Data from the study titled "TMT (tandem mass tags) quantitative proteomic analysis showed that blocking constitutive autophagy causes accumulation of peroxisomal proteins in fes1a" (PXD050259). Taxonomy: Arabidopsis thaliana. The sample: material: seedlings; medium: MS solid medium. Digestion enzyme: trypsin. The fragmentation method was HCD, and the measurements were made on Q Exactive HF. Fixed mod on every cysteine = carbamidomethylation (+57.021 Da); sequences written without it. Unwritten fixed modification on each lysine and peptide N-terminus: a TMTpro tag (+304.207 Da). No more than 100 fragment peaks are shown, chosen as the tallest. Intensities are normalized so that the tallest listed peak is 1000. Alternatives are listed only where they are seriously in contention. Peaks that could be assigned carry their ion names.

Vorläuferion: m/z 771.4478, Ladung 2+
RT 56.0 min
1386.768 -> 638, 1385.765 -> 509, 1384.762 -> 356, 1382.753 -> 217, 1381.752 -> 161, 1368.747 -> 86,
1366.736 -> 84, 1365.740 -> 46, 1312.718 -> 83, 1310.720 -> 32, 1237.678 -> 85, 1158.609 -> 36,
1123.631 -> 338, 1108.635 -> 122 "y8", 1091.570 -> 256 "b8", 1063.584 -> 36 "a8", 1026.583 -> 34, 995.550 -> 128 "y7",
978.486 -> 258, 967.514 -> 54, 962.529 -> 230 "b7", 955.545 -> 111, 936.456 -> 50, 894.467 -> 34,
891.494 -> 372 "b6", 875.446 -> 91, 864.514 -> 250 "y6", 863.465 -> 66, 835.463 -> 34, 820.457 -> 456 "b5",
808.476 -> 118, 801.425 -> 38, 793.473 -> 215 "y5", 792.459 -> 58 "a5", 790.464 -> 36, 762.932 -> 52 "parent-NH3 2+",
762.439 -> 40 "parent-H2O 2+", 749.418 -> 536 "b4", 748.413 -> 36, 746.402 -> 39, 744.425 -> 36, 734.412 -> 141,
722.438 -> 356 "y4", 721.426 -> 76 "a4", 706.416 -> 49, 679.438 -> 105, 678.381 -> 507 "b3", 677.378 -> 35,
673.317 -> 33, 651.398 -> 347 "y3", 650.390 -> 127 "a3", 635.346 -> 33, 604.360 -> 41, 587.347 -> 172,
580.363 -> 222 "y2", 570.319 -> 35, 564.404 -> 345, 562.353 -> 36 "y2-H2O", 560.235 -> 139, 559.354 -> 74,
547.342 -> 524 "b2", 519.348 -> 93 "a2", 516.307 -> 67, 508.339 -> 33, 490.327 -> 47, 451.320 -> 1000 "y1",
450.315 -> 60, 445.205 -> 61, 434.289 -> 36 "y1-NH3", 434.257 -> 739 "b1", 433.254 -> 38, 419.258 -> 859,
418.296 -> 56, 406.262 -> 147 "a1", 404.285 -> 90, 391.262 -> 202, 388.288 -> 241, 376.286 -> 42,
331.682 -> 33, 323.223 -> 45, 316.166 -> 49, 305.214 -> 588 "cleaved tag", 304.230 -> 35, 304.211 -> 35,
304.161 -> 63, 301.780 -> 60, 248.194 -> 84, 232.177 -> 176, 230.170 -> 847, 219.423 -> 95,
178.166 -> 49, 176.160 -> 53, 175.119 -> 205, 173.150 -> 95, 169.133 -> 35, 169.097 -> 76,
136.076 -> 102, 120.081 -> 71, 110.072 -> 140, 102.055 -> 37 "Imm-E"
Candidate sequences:
- ELMAAAAEK (99%)
Modified residues: only the fixed ones
Calculated monoisotopic mass: 1540.8780 Da
Error: +2.0 ppm
Intensity explained: 46%
Bond coverage: 8 of 8
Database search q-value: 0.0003
Measured neutral mass: 1540.881 Da
Residues whose order the peaks leave open: none